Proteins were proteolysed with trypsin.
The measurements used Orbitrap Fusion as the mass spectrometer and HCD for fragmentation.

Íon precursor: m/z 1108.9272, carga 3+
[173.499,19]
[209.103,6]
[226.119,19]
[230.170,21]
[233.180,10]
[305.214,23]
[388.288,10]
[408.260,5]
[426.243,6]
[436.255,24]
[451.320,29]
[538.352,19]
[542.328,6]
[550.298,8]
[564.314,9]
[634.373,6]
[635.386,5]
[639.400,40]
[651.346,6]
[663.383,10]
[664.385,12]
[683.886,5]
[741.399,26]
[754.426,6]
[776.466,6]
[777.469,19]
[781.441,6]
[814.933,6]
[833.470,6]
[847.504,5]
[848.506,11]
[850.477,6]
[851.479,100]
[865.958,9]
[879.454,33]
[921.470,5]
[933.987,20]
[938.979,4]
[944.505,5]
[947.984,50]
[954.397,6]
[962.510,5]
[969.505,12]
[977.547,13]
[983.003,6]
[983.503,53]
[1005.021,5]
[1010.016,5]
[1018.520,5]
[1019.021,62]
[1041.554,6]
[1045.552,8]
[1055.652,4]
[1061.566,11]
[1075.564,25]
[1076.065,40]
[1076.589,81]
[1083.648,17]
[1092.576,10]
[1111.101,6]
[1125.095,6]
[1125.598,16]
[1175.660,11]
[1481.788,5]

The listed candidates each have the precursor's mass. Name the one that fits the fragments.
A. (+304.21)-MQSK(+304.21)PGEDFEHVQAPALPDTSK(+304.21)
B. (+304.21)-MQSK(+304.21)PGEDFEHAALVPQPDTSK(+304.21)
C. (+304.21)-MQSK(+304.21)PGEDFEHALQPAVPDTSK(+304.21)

Best fit: B
Match counts for b and y ions: 18 for A, 23 for B and 18 for C.

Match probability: 0.99
Explained peaks:
y(1): 451.320
y(2): 538.352
y(3): 639.400
y(4): 754.426
y(5): 851.479
y(5)++: 426.243
y(7): 1076.589
y(8): 1175.660
b(1): 436.255
b(2): 564.314
b(3): 651.346
b(4): 1083.648
b(4)++: 542.328
b(7)++: 683.886
b(8): 1481.788
b(8)++: 741.399
b(9)++: 814.933
b(10)++: 879.454
b(11)++: 947.984
b(12)++: 983.503
b(13)++: 1019.021
b(14)++: 1075.564
b(15)++: 1125.095
y(5)-H2O: 833.470
y(6)-NH3: 962.510
b(11)-H2O++: 938.979
b(13)-H2O++: 1010.016
a(1): 408.260
a(4): 1055.652
HA internal: 209.103
PQ internal: 226.119
cleaved tag: 305.214
b(14)++ 13C: 1076.065